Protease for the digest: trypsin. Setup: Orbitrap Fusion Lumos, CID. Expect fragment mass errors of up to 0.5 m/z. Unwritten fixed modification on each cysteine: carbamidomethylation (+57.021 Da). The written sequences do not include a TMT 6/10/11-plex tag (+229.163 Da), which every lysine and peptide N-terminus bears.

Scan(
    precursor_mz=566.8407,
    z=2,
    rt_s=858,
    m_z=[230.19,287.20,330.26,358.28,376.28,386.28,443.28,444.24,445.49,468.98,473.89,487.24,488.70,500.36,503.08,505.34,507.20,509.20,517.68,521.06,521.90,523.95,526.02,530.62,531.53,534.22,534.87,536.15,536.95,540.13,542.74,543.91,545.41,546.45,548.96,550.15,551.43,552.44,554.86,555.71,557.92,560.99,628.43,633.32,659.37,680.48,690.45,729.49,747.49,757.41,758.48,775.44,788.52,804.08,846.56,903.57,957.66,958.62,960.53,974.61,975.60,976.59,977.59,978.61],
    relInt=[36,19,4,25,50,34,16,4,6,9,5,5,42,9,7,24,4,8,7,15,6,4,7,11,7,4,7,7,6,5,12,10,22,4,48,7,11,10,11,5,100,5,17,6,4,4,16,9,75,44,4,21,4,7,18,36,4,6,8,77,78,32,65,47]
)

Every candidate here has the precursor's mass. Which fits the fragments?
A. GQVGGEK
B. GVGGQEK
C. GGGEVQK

Candidate B. Per candidate, the matched b and y ions number 6 for A, 12 for B and 5 for C.

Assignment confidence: 99%
Ion assignments:
287.20 b1
358.28 a2 or y1-H2O
376.28 y1
386.28 b2
443.28 b3
444.24 b3 iso1
487.24 y2-H2O
500.36 b4
505.34 y2
557.92 precursor-H2O++
628.43 b5
633.32 y3
690.45 y4
729.49 y5-H2O or a6
747.49 y5
757.41 b6
758.48 b6 iso1
846.56 y6